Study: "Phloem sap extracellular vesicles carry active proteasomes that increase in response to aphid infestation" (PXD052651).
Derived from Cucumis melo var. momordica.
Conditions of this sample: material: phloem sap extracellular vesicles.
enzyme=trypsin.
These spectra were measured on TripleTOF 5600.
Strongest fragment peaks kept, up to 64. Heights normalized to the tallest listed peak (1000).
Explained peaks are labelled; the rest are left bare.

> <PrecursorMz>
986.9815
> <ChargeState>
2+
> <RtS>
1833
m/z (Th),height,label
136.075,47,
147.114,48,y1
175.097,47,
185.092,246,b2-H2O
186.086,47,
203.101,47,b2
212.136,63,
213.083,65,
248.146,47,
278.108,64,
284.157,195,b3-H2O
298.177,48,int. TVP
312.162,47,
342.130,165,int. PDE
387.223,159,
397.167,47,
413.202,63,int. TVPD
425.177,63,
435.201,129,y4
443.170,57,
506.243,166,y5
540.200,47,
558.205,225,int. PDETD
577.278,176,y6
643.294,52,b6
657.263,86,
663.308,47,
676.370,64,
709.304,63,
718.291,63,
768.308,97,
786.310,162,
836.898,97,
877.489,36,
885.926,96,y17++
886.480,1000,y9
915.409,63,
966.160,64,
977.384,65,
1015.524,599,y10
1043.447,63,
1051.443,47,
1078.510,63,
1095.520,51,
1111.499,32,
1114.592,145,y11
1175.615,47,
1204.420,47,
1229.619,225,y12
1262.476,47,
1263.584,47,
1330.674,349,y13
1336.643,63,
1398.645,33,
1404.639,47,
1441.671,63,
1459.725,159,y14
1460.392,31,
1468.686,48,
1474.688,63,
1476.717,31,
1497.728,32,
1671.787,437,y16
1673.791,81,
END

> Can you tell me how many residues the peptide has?
It contains 19 residues.

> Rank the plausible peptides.
TTVPDETDVEPLVAAC(cam)AGK (0.99)

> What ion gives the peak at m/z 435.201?
Identity of m/z 435.201: y4 - the last 4 residues (CAGK), charge 1+.